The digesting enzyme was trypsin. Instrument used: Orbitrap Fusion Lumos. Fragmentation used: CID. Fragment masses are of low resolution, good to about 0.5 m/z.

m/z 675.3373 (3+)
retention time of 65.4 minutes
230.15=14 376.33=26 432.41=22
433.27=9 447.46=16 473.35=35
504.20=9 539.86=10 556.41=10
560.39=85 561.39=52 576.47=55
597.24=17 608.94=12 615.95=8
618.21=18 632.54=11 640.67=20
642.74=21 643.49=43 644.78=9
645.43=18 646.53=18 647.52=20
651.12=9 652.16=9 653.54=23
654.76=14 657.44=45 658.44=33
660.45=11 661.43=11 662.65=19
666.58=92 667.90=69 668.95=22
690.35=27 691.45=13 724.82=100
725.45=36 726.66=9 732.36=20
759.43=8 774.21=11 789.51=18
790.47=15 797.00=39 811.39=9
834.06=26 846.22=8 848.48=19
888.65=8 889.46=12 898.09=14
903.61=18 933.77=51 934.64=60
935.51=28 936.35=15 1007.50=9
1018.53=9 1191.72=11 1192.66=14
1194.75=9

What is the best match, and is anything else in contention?
1. [TMT6plex]-SDEEC[Carbamidomethyl]RDLVDEAK[TMT6plex]: 99%

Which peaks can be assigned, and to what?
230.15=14 [?] 376.33=26 [y1] 432.41=22 [b2]
433.27=9 [b2 13C] 447.46=16 [y2] 473.35=35 [?]
504.20=9 [?] 539.86=10 [?] 556.41=10 [?]
560.39=85 [?] 561.39=52 [?] 576.47=55 [y3]
597.24=17 [?] 608.94=12 [b8-18^2] 615.95=8 [?]
618.21=18 [b8^2] 632.54=11 [?] 640.67=20 [?]
642.74=21 [?] 643.49=43 [?] 644.78=9 [?]
645.43=18 [?] 646.53=18 [?] 647.52=20 [?]
651.12=9 [?] 652.16=9 [?] 653.54=23 [?]
654.76=14 [?] 657.44=45 [?] 658.44=33 [?]
660.45=11 [?] 661.43=11 [?] 662.65=19 [?]
666.58=92 [?] 667.90=69 [?] 668.95=22 [?]
690.35=27 [b4] 691.45=13 [y4] 724.82=100 [b10^2]
725.45=36 [?] 726.66=9 [?] 732.36=20 [y10^2]
759.43=8 [?] 774.21=11 [?] 789.51=18 [b11^2]
790.47=15 [?] 797.00=39 [y11^2] 811.39=9 [?]
834.06=26 [?] 846.22=8 [y12-17^2] 848.48=19 [?]
888.65=8 [?] 889.46=12 [?] 898.09=14 [?]
903.61=18 [y6] 933.77=51 [?] 934.64=60 [?]
935.51=28 [?] 936.35=15 [?] 1007.50=9 [?]
1018.53=9 [y7] 1191.72=11 [?] 1192.66=14 [?]
1194.75=9 [?]